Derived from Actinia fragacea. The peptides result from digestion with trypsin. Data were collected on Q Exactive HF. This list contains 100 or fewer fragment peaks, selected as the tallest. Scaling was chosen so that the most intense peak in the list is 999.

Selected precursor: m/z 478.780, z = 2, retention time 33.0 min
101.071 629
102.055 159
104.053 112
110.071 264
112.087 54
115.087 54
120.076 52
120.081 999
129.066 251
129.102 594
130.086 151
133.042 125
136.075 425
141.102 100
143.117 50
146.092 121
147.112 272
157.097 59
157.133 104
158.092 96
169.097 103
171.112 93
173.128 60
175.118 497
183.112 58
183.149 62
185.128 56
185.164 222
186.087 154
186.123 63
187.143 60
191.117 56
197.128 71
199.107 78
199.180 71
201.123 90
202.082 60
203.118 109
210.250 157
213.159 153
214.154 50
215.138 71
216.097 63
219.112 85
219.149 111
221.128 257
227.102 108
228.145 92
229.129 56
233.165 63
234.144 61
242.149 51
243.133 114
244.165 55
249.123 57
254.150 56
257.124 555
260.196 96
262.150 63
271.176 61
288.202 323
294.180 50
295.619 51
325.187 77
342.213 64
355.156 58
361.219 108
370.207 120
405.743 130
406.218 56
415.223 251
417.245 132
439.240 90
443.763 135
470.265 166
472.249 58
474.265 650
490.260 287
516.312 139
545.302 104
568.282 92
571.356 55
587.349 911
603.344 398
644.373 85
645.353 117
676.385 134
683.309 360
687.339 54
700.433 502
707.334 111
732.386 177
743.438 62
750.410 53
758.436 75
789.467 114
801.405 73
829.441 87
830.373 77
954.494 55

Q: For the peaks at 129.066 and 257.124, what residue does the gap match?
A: The two peaks differ by 128.058; this matches glutamine (Q), residue mass 128.059.

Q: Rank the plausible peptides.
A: AGQIIGEIR (0.99)

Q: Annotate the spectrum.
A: 101.071 a2, 102.055 imm E, 112.087 imm R-NH3, 129.066 b2, 158.092 y1-NH3, 175.118 y1, 229.129 a3, 257.124 b3, 271.176 y2-NH3, 288.202 y2, 294.180 y5++, 342.213 a4, 370.207 b4, 405.743 y7-H2O++, 417.245 y3, 470.265 precursor-NH3++, 474.265 y4, 587.349 y5, 700.433 y6

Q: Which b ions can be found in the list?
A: b2, b3 and b4.

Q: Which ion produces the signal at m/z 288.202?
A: The peak at m/z 288.202 comes from y2, that is, the last 2 residues (IR), charge 1+.